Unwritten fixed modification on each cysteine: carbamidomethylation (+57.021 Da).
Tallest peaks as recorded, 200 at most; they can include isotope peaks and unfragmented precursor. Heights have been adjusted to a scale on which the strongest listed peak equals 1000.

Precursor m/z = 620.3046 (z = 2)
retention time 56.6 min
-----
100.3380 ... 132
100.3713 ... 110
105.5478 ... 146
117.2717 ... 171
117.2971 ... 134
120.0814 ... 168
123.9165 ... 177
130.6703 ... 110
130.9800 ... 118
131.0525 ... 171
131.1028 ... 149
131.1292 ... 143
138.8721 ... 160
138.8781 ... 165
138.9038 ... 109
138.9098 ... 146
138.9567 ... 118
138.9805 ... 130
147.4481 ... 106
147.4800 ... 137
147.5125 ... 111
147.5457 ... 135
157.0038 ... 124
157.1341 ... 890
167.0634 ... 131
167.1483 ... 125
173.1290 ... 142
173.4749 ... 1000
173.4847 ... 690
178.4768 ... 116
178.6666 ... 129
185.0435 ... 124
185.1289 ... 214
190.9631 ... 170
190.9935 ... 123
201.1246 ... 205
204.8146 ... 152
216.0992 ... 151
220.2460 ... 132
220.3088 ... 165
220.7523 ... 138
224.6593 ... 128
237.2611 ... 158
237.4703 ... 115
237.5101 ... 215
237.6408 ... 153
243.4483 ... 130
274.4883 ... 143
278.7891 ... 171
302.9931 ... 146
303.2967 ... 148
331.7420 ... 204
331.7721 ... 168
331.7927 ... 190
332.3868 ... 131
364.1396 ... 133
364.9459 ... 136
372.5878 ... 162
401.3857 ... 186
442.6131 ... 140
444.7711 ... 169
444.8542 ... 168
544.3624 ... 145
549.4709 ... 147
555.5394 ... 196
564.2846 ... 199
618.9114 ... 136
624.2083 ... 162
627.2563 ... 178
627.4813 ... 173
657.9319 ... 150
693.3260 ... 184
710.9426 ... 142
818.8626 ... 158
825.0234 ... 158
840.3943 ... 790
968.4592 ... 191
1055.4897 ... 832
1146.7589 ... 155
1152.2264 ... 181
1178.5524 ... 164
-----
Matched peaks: 120.0814 (F immonium); 157.1341 (a2); 185.1289 (b2); 216.0992 (SGA internal); 564.2846 (y6); 693.3260 (y7); 840.3943 (y8); 968.4592 (y10); 1055.4897 (y11)
Rank 1: ALSGAFEAASGMK (confidence 0.90)
Formula: C53H86N14O18S; Monoisotopic mass: 1238.5965 Da; Mass error: -1.5 ppm; Matched intensity: 23%; Bonds covered: 5 of 12; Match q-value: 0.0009; Measured neutral mass: 1238.595 Da; Residues whose order the peaks leave open: A1-L2, G4-A5, A8-K13

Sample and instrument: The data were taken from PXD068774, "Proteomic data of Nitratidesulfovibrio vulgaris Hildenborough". The sample analysed here came from Nitratidesulfovibrio vulgaris str. Hildenborough. Conditions of this sample: strain: Hildenborough DSM 644; material: whole cell pellet; treatment: no sulfamethoxazole; dose: 0 µM; medium: hydrogen, acetate, sulfate; time: day 31, late stationary phase; extract: tryptic digest of crude extract. Peptides were produced with trypsin as the protease. These are HCD spectra acquired on Orbitrap Fusion.